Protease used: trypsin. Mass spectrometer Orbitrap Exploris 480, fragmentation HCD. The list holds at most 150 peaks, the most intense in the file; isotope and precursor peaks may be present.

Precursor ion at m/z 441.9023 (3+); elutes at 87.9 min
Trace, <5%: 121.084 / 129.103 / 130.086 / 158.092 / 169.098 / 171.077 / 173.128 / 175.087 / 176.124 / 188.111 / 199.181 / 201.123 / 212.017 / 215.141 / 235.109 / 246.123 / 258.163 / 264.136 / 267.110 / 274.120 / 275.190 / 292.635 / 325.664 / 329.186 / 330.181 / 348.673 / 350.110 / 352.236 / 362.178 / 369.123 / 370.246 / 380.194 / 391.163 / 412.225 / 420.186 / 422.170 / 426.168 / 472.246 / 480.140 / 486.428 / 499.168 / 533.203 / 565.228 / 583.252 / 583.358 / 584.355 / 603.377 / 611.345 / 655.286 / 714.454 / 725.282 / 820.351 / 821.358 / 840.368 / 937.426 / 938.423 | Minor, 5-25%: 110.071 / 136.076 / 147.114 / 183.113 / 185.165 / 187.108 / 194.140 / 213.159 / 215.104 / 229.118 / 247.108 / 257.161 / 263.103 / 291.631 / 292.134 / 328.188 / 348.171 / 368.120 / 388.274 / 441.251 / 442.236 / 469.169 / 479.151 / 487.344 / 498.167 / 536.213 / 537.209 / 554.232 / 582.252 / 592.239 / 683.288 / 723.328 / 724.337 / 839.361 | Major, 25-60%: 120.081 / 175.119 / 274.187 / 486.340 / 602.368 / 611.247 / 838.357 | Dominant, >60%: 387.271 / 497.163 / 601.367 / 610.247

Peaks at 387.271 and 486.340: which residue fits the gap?
A difference of 99.069 is observed; it matches valine (V), residue mass 99.068.

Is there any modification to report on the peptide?
No reportable modification.

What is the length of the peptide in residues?
Number of residues: 11.

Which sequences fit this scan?
DDHELIDVLVR (99%)

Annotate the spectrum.
immonium H 110.07, y1-NH3 158.09, y1 175.12, y1 M+1 176.12, VL-CO internal 185.17, DV-CO internal 187.11, DV-CO internal M+1 188.11, y3^2+ 194.14, ID-CO internal 201.12, VL internal 213.16, DV internal 215.10, ID internal 229.12, y2-NH3 257.16, y2-NH3 M+1 258.16, HE internal 267.11, y2 274.19, y2 M+1 275.19, IDV internal 328.19, b3-H2O 350.11, b3 368.12, b3 M+1 369.12, y3-NH3 370.25, HEL internal 380.19, y3 387.27, y3 M+1 388.27, a4 469.17, b4-H2O 479.15, y4 486.34, y4 M+1 487.34, b4 497.16, b4 M+1 498.17, b4 M+2 499.17, a5 582.25, a5 M+1 583.25, y5-H2O 583.36, b5-H2O 592.24, y5 601.37, y5 M+1 602.37, b5 610.25, b5 M+1 611.25, y6 714.45, b6 723.33, b6 M+1 724.34, b7-H2O 820.35, b7 838.36, b7 M+1 839.36, b7 M+2 840.37, b8 937.43, b8 M+1 938.42

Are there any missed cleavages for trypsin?
Zero.

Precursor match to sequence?
Calculated m/z 441.9016 implies an error of +1.5 ppm.